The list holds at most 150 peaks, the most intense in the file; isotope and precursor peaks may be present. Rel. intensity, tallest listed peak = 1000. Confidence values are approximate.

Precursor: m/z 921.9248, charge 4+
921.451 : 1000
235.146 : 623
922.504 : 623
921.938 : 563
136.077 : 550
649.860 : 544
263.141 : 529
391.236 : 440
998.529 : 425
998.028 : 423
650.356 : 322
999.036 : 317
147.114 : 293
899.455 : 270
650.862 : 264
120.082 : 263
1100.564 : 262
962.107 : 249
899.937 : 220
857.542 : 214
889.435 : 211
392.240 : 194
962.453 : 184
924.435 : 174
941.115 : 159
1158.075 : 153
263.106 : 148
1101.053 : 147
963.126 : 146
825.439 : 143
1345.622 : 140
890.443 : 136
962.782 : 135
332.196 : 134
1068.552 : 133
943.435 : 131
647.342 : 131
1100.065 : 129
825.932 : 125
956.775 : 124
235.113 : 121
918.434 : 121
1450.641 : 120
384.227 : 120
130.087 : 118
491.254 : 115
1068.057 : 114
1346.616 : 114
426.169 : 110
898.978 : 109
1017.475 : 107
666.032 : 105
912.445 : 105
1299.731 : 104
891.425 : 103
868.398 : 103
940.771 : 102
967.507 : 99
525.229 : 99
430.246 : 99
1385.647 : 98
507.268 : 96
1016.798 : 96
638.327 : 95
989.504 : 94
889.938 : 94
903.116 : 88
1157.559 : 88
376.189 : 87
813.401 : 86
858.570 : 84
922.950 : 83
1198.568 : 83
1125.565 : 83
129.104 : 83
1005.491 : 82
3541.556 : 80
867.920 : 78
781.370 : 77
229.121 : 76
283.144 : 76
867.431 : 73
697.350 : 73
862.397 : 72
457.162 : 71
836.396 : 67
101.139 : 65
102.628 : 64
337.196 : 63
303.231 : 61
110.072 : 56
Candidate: YVLDFYGGPDDEN[+0.9840]GM[+15.9949]PTFHVDVRPALDSLDNAK
Estimated confidence: good, 85%
Modifications: deamidation on N13 and oxidation on M15 | Precursor error: -0.7 ppm | Share of listed intensity explained: 45% | Cleavages seen: 14 of 32 | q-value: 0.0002 | Protein match: Holocytochrome-c synthase (CYC3, P06182) | Position in protein: 216-248 | Residues whose order the peaks leave open: Y1-V2, L3-D4, P9-E12, G14-M15, P16-T17, H19-D21, V22-D27, S28-D30, N31-A32
Peak identities:
  147.114 y1
  332.196 y3
  647.342 y6
  649.860 y12++
  825.439 y15++
  898.978 y16++
  998.028 y18++
  1100.065 y20++
  1157.559 y21++
  1385.647 y25++
  962.107 y27+++
  263.141 b2
  491.254 b4
  638.327 b5
  129.104 y1-H2O
  130.087 y1-NH3
  989.504 y18-NH3++
  1068.057 y20-CH4SO++
  1125.565 y21-CH4SO++
  235.146 a2
  921.938 precursor++++
  229.121 internal-LD
  263.106 internal-DF
  376.189 internal-LDF
  426.169 internal-DFY
  457.162 internal-PDDE
  110.072 imm(H)
  120.082 imm(F)
  136.077 imm(Y)
  998.529 y18++ isotope
  999.036 y18++ 2nd isotope
  1068.552 y20-CH4SO++ isotope
  1100.564 y20++ isotope

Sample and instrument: The sample was taken from Saccharomyces cerevisiae. Sample details: material: mitochondria; genotype: fmp40 deletion; method: Orbitrap Exploris 480, DDA positive mode. Peptides were produced with trypsin as the protease. Fragment ions were generated by HCD.